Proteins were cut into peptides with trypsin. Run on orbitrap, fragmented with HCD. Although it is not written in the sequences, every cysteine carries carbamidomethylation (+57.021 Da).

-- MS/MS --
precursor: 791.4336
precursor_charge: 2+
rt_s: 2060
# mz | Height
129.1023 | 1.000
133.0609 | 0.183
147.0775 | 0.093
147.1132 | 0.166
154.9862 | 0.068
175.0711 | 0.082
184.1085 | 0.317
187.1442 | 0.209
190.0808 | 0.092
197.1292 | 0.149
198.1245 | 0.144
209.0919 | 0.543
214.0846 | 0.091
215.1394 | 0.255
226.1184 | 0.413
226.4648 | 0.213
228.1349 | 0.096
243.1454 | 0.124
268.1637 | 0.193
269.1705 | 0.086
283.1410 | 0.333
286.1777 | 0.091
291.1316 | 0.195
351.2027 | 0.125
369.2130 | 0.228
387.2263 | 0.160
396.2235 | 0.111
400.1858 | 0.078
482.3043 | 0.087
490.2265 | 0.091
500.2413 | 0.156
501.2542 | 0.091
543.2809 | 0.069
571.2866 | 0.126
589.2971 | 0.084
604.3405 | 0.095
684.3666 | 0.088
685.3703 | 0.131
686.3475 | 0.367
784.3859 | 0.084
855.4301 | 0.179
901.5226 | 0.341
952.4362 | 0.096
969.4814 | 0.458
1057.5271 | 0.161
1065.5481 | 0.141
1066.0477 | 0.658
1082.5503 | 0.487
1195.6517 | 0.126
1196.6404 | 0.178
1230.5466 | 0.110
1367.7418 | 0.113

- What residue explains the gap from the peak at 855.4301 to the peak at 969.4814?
  For a gap of 114.0513, the match is asparagine (N), with residue mass 114.0429.

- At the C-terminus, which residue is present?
  The residue is lysine (K).

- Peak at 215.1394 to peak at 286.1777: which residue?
  The peaks are 71.0383 apart, matching alanine (A) with residue mass 71.0371.

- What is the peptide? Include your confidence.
  1) ITATLLNNLQTHDK (99%)

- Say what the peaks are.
  y1 147.1132; y4 500.2413; y7 855.4301; y8 969.4814; y9 1082.5503; y10 1195.6517; y12 1367.7418; y12^2 684.3666; b2 215.1394; b3 286.1777; b4 387.2263; y1-H2O 129.1023; y8-NH3 952.4362; y9-NH3 1065.5481; b2-H2O 197.1292; b3-H2O 268.1637; b4-H2O 369.2130; b5-H2O 482.3043; a2 187.1442